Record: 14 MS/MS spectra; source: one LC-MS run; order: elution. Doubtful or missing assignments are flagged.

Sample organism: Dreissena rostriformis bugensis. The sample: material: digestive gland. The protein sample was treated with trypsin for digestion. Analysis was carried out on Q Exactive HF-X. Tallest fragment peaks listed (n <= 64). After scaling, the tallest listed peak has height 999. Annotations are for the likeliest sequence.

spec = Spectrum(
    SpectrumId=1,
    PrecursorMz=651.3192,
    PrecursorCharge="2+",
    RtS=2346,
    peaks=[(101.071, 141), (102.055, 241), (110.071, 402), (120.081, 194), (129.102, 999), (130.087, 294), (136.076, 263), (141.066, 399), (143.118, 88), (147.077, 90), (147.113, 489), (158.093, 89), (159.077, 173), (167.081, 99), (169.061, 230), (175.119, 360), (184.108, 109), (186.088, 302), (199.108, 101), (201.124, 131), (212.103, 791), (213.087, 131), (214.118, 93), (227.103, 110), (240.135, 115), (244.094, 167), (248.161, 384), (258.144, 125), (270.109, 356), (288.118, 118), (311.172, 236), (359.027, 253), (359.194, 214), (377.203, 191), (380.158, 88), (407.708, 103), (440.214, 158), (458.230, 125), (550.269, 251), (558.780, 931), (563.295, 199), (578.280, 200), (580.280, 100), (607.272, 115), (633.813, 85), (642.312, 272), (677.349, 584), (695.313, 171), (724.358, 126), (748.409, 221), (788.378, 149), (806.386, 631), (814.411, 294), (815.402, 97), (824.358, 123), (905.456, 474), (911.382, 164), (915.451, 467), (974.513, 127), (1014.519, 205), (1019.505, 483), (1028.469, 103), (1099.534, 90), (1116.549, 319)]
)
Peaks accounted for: nothing assigned
Top hit: unassigned

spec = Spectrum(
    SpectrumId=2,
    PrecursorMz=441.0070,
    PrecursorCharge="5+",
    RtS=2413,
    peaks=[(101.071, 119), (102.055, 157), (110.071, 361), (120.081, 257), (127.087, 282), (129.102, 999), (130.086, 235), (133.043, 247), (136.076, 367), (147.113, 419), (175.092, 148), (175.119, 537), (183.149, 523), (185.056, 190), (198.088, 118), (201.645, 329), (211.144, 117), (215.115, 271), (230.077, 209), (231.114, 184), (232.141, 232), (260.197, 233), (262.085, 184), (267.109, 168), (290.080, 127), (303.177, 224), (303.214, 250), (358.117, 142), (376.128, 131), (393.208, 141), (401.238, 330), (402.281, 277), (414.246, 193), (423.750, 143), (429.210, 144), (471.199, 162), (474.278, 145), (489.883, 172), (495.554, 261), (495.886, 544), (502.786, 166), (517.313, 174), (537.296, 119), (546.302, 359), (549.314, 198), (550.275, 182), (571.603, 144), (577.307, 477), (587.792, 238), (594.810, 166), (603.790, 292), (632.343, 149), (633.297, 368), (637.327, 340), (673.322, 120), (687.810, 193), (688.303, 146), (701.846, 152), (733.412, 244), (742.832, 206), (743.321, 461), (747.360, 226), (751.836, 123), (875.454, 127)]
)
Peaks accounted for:
175.119 y1
743.321 y12-17^2
110.071 imm. H
201.645 y3^2
402.281 y3
303.214 y2
133.043 imm. C(cam)
747.360 y6
742.832 y12-18^2
687.810 y11^2
550.275 y9^2
517.313 y4
471.199 b5-18
632.343 y5
571.603 y14^3
358.117 b4-18
376.128 b4
875.454 y7
751.836 y12^2
101.071 imm. Q
198.088 b3-18
Top hit: GGTC(+57.02)IPIQC(+57.02)DHSKDDDVKR (likely)

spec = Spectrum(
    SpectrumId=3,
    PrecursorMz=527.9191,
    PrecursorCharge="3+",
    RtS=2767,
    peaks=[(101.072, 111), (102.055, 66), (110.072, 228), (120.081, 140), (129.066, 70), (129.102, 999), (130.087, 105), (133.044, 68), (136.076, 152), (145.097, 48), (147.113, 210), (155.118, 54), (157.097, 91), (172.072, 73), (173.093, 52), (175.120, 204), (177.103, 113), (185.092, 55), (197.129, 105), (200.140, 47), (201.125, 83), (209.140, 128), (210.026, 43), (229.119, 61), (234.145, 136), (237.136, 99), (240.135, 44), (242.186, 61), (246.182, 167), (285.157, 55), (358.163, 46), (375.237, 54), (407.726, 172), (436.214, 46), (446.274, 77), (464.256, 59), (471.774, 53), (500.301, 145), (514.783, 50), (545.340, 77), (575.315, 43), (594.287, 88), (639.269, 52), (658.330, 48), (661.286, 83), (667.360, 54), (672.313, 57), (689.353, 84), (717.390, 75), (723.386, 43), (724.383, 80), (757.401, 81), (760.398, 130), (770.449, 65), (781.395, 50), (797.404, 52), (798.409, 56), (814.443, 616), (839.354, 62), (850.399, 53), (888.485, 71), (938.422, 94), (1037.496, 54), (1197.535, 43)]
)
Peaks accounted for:
129.102 a2
147.113 y1
234.145 y2
130.087 y1-17
938.422 y8
157.097 b2
724.383 b7-18
133.044 imm. C(cam)
839.354 y7
285.157 internal GNL
1037.496 y9
1197.535 y10
Top hit: VGNLC(+57.02)VVC(+57.02)KDSDSK picked at isotope +1 (confident)
Share of listed intensity explained: 29% | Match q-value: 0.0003

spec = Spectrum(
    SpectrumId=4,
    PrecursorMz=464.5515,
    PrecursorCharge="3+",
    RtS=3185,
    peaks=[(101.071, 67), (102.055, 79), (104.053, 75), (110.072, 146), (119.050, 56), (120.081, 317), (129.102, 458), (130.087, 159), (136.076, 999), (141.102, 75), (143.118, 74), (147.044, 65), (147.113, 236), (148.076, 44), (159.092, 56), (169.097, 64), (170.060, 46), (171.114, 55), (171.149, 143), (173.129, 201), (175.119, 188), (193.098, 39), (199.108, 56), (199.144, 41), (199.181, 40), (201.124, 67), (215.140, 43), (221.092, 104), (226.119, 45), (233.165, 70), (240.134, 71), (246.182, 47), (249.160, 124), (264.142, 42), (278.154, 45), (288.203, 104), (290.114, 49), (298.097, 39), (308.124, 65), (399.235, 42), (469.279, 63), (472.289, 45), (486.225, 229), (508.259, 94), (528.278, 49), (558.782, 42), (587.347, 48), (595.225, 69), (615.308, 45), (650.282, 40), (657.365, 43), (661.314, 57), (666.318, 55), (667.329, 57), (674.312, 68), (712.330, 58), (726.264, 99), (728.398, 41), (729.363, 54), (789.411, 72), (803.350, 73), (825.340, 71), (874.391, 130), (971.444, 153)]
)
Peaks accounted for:
136.076 imm. Y
129.102 y1-18
147.113 y1
486.225 y8^2
130.087 y1-17
971.444 y8
110.072 imm. H
874.391 y7
221.092 b2
104.053 imm. M
803.350 y6
595.225 internal PAQ(+0.98)C(+57.02)H
674.312 y5
308.124 b3
290.114 b3-18
246.182 y2
193.098 a2
Top hit: YGSIPAQ(+0.98)C(+57.02)HMVK (confident)
Precursor error: -3.4 ppm | Share of listed intensity explained: 48% | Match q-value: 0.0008 | From protein: Uncharacterized protein (DPMN_171461, A0A9D4IFL1) | Location: 1436-1447

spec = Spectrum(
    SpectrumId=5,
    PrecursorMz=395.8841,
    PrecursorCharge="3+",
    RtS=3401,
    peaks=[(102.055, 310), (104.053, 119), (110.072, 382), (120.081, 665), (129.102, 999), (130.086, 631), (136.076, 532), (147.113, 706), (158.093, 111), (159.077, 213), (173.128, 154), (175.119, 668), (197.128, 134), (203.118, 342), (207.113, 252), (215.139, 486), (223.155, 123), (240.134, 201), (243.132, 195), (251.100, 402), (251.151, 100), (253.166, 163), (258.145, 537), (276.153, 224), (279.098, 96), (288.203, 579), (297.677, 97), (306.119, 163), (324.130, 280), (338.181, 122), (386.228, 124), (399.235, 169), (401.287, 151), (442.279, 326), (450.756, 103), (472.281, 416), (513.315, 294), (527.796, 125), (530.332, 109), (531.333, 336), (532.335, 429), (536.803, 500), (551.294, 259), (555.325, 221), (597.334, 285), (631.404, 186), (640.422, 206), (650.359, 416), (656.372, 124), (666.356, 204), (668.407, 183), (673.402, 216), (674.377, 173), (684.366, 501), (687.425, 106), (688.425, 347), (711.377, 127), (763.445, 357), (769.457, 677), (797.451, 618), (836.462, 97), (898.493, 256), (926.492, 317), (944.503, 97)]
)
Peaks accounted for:
129.102 a2
175.119 y1
258.145 a3
136.076 imm. Y
650.359 y5
110.072 imm. H
763.445 y6
102.055 imm. E
324.130 internal GEH
551.294 y4
276.153 y4^2
306.119 internal GEH-18
338.181 y2
158.093 y1-17
450.756 y7^2
Top hit: VGEHLVNVYR (probable)
Precursor error: +0.2 ppm | Share of listed intensity explained: 29% | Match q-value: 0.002 | From protein: Uncharacterized protein (DPMN_118122, A0A9D4JN80) | Location: 3209-3218 | Cleavage: one end was not made by the enzyme

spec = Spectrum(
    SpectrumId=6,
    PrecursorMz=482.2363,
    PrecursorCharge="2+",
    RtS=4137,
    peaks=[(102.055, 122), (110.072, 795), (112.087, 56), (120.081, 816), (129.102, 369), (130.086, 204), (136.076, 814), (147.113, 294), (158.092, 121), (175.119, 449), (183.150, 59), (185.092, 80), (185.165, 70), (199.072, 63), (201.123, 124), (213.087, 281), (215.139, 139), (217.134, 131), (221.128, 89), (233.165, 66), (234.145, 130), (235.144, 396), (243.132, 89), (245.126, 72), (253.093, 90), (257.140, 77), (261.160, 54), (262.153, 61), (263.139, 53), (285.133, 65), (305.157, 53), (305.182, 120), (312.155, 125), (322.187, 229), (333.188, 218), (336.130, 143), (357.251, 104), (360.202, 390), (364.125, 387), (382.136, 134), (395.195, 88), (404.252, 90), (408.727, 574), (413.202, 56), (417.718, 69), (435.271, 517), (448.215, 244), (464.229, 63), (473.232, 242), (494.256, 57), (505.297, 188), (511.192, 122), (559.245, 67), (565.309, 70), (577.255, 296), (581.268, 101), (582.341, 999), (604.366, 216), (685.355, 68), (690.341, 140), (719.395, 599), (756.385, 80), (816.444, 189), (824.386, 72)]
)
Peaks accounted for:
582.341 y4
120.081 imm. F
110.072 imm. H
719.395 y5
435.271 y3
175.119 y1
360.202 y5^2
364.125 b3-18
473.232 parent-18^2
322.187 y2
382.136 b3
102.055 a1
511.192 b4-18
158.092 y1-17
253.093 internal DH
257.140 internal HF-28
565.309 y4-17
417.718 y6^2
233.165 internal FL-28
285.133 internal HF
112.087 imm. R-17
261.160 internal FL
305.157 y2-17
Top hit: EDHFLFR (confident)
Precursor error: -3.1 ppm | Share of listed intensity explained: 49% | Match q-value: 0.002 | From protein: Arginine kinase (DPMN_045310, A0A9D4I1A3) | Location: 236-242 | Cleavage: one end was not made by the enzyme

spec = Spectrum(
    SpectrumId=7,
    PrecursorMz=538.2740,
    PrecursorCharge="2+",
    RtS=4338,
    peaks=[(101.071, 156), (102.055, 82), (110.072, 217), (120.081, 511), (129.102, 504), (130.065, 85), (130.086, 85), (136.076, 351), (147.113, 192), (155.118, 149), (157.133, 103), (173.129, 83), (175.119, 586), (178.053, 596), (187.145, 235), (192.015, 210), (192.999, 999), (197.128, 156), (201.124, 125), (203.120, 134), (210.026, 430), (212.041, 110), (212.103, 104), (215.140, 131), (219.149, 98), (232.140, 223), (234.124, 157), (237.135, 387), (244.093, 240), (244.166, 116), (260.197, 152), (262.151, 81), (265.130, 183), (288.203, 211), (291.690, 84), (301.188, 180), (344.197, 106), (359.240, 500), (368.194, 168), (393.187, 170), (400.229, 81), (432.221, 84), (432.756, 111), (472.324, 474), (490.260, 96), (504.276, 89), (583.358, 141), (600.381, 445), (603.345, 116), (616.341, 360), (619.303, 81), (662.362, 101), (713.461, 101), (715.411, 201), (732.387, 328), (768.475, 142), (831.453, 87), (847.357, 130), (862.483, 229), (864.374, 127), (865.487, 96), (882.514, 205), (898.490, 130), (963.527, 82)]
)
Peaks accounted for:
175.119 y1
732.387 y6
244.093 b2
101.071 imm. Q
504.276 y4
831.453 y7
102.055 imm. E
619.303 y5
262.151 y2
Top hit: DQVIDLESR picked at isotope +1 (probable)
Share of listed intensity explained: 13% | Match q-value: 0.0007 | From protein: AAA+ ATPase domain-containing protein (DPMN_000577, A0A9D4MFM2) | Location: 385-393

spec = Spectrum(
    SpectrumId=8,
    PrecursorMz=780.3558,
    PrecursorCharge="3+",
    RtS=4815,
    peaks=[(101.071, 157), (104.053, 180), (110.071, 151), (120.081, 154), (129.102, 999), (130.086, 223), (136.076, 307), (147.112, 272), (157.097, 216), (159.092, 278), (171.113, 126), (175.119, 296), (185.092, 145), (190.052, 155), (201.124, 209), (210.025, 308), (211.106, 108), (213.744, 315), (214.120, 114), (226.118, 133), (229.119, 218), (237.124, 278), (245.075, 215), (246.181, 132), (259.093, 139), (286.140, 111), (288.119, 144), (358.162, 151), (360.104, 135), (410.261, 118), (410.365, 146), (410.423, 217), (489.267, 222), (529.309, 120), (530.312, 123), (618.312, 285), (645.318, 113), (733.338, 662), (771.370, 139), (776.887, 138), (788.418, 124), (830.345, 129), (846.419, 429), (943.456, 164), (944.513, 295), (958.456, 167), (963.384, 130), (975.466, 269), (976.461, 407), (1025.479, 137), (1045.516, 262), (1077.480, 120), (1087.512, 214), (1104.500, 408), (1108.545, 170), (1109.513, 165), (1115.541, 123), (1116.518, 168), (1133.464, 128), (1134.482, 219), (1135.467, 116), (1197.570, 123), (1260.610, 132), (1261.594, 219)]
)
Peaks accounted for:
129.102 y1-18
733.338 y6
846.419 y7
1104.500 y9
976.461 y8+i
618.312 y5
147.112 y1
975.466 y8
130.086 y1-17
489.267 y4
229.119 b4-18^2
104.053 imm. M
101.071 imm. Q
358.162 y6-18^2
360.104 internal EDD
1260.610 y11
246.181 y2
963.384 b8
1133.464 b10
286.140 internal GVE
Top hit: MNKTEDDELGVEELDEDQVK picked at isotope +3 (confident)
Share of listed intensity explained: 42% | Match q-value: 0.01 | From protein: DNA replication licensing factor MCM7 (MCM7, A0A9D4FU75) | Location: 307-326

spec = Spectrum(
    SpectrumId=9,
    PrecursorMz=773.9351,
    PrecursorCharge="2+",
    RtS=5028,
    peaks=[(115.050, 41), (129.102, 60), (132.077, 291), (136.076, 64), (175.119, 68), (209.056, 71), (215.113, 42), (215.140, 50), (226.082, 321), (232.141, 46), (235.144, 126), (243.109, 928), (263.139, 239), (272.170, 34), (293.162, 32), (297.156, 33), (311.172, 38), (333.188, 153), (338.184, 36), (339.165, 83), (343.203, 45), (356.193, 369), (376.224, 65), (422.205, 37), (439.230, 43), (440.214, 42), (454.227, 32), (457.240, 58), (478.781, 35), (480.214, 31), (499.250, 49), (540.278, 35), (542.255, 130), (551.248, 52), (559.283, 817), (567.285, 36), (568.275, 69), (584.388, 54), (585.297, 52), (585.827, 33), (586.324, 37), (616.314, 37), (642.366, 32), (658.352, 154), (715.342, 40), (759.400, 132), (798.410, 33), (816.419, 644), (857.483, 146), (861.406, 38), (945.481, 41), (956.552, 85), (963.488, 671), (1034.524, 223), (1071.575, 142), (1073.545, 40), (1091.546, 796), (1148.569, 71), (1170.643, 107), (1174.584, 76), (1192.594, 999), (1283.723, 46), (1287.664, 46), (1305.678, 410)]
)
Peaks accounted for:
857.483 y8
1071.575 y10
1170.643 y11
956.552 y9
175.119 y1
376.224 b3
136.076 imm. Y
584.388 y5
343.203 y3
1073.545 b10-17
586.324 y11^2+i
478.781 y9^2
272.170 y2
585.827 y11^2
Top hit: IYVVDVGTDKLAPR picked at isotope +1 (probable)
Share of listed intensity explained: 10% | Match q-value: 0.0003

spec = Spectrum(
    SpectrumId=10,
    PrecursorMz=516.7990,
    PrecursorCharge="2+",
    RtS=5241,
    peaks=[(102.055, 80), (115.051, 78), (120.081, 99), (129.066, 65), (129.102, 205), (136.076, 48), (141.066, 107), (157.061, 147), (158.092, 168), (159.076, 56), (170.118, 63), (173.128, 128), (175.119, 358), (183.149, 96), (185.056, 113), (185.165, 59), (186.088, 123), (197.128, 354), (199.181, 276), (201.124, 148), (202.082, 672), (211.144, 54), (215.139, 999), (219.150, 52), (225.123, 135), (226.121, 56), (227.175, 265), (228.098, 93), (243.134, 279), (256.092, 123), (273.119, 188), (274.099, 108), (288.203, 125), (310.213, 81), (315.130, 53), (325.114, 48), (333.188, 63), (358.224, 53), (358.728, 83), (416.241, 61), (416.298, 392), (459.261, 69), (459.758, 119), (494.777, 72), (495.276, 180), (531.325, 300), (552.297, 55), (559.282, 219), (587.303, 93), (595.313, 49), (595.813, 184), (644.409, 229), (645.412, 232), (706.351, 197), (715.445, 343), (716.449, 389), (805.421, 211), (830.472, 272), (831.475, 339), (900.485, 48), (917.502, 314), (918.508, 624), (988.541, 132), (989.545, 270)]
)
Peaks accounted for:
918.508 y8
175.119 y1
199.181 a2
227.175 b2
559.282 y5
805.421 y7
706.351 y6
158.092 y1-17
459.758 y8^2
120.081 imm. F
102.055 imm. E
333.188 y3
Top hit: LLVFPEGTR picked at isotope +1 (confident)
Share of listed intensity explained: 23% | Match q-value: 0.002 | From protein: 1-acyl-sn-glycerol-3-phosphate acyltransferase (DPMN_179605, A0A9D4ED38) | Location: 168-176

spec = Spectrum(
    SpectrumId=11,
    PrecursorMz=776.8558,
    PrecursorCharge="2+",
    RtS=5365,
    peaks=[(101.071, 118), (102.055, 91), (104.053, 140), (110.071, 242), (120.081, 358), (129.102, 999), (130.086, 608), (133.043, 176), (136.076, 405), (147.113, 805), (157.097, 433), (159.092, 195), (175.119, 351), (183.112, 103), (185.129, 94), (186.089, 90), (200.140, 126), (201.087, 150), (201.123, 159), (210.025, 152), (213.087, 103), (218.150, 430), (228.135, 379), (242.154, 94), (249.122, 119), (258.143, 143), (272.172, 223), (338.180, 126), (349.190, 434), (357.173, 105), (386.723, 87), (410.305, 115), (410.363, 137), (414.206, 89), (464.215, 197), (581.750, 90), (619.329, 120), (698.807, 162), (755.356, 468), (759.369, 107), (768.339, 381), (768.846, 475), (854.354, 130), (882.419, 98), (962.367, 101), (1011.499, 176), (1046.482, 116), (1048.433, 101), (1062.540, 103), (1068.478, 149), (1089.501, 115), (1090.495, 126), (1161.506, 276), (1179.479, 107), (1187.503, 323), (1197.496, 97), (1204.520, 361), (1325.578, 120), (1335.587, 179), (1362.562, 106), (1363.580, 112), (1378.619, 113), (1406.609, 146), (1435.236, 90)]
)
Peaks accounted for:
129.102 a1
147.113 y1
130.086 y1-17
768.846 parent-17^2+i
349.190 y3
157.097 b1
218.150 y2
768.339 parent-17^2
228.135 b2
1204.520 b10
120.081 imm. F
1187.503 b10-17
464.215 y4
1335.587 b11
698.807 y12^2
201.123 y2-17
201.087 internal AE
1068.478 y9
1406.609 b12
104.053 imm. M
200.140 a2
1090.495 b9+i
1325.578 y11
101.071 imm. Q
1089.501 b9
1378.619 y12-18
357.173 b3
882.419 y7
102.055 imm. E
186.089 internal QG
414.206 b7^2
Top hit: (+43.01)-LAEQGERFDDMAK (probable)
Precursor error: -1.1 ppm | Share of listed intensity explained: 62% | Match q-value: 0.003 | From protein: 14-3-3 domain-containing protein (DPMN_189858, A0A9D4IB75) | Location: 13-25

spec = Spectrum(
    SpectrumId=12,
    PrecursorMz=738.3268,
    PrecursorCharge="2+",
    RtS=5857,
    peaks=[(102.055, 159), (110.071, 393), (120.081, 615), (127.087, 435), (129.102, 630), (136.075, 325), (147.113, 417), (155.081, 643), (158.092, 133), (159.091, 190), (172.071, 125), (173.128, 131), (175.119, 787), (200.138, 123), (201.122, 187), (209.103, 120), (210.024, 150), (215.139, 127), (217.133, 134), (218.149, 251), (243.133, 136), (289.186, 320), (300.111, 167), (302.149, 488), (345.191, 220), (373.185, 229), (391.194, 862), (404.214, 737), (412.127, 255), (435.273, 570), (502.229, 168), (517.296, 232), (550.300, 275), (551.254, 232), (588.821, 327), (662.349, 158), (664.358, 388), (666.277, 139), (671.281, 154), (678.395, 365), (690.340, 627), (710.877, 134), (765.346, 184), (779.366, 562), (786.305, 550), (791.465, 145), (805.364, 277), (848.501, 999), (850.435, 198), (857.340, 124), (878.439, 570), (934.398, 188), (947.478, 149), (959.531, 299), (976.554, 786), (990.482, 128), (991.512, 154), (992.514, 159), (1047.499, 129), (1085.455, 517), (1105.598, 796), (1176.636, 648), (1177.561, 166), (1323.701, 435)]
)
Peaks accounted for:
391.194 y3
175.119 y1
690.340 y6
786.305 b6
1085.455 b9
805.364 y7
412.127 b3-17
373.185 y3-18
934.398 y8
300.111 b2
102.055 imm. E
671.281 b5
158.092 y1-17
1047.499 y9
857.340 b7
Top hit: C(+39.99)RELEDALDSER (likely)

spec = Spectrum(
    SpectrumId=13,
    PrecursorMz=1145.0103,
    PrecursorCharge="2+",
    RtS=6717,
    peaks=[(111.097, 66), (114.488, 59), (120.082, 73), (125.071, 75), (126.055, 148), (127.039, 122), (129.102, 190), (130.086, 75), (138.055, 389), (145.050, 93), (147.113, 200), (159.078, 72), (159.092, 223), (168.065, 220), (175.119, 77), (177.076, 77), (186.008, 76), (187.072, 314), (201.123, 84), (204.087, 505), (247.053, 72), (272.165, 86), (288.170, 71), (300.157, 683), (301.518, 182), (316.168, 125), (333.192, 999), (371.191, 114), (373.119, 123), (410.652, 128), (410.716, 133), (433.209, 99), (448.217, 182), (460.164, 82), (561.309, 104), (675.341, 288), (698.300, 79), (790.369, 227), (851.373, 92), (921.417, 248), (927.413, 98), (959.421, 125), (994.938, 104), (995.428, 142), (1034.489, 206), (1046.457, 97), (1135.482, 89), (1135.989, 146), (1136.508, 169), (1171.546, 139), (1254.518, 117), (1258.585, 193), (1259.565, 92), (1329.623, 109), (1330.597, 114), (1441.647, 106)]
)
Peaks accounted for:
333.192 y2
300.157 b3
187.072 b2
675.341 y5
921.417 y7
790.369 y6
159.092 imm. W
1034.489 y8
147.113 y1
1258.585 y10
129.102 y1-18
448.217 y3
1135.989 parent-17^2
1171.546 y9
959.421 y16^2
316.168 y2-17
1254.518 b12
371.191 b4
1329.623 y11
1441.647 y12-17
994.938 y17^2
561.309 y4
851.373 y14^2
272.165 a3
460.164 internal TDNE
130.086 y1-17
159.078 a2
Top hit: GELATDNEEASHLMDNLDWK picked at isotope +1 (confident)
Share of listed intensity explained: 60% | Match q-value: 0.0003 | From protein: Dienelactone hydrolase domain-containing protein (DPMN_183205, A0A9D4DHS5) | Location: 83-102

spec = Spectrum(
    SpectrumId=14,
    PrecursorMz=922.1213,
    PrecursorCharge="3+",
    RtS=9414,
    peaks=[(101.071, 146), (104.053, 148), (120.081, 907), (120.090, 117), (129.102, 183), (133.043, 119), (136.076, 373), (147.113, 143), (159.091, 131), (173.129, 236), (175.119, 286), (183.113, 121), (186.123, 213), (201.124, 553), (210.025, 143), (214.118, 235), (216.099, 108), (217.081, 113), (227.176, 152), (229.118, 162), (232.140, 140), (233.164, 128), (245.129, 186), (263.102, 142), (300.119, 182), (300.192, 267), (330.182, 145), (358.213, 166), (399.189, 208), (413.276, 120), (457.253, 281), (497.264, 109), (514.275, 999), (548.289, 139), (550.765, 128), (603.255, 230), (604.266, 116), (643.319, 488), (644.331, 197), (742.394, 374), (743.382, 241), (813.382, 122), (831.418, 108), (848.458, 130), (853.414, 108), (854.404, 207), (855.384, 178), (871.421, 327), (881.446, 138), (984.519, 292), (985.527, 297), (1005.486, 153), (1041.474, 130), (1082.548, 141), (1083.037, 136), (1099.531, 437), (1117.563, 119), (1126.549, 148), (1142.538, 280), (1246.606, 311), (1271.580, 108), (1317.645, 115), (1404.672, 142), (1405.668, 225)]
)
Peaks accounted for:
514.275 y5
120.081 imm. F
201.124 b2
643.319 y6
1099.531 b11
742.394 y7
871.421 y8
1246.606 b12
985.527 y9+i
984.519 y9
175.119 y1
457.253 y4
173.129 a2
603.255 b5
1405.668 y13+i
854.404 y8-17
229.118 internal DL
101.071 imm. Q
1404.672 y13
263.102 internal FD
232.140 y2
813.382 b7
183.113 b2-18
133.043 imm. C(cam)
1317.645 y12
853.414 y8-18
216.099 internal GSA
Top hit: VTC(+57.02)NQPIGSAAFLSAFDLEVEGPQGR picked at isotope +1 (confident)
Share of listed intensity explained: 57% | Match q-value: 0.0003 | From protein: Vitelline membrane outer layer protein 1 homolog (DPMN_102641, A0A9D4LJD9) | Location: 108-133